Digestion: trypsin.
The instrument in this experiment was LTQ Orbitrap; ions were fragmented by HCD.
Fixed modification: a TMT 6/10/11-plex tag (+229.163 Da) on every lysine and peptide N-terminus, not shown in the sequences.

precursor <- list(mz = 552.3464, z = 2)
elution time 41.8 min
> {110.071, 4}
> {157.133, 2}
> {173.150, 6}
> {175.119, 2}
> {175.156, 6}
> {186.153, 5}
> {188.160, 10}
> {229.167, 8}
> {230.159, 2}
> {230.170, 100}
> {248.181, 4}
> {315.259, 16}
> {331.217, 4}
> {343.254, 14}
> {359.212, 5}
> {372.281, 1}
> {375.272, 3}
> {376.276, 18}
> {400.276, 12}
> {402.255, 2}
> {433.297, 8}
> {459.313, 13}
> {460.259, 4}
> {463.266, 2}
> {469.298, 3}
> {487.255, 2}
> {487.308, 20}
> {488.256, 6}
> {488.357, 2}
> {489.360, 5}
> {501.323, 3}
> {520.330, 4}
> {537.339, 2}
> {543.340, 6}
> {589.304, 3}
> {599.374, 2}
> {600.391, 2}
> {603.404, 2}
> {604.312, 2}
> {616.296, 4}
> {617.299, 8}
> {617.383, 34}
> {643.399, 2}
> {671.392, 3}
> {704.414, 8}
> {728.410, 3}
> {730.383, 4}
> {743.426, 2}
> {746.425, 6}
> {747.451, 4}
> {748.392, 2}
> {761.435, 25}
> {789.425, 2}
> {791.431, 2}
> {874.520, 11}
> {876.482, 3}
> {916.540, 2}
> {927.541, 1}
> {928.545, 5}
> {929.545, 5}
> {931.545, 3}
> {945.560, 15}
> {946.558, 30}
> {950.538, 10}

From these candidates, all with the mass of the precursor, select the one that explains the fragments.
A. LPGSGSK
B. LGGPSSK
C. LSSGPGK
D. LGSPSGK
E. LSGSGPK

D, which is LGSPSGK.

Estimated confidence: firm, 99%
Fragment ions: 376.28 = y1 | 433.30 = y2 | 520.33 = y3 | 617.38 = y4 | 704.41 = y5 | 761.44 = y6 | 343.25 = b1 | 400.28 = b2 | 487.31 = b3 | 671.39 = b5 | 728.41 = b6 | 599.37 = y4-H2O | 743.43 = y6-H2O | 469.30 = b3-H2O | 315.26 = a1 | 372.28 = a2 | 459.31 = a3 | 643.40 = a5 | 543.34 = precursor-H2O++ | 230.17 = whole tag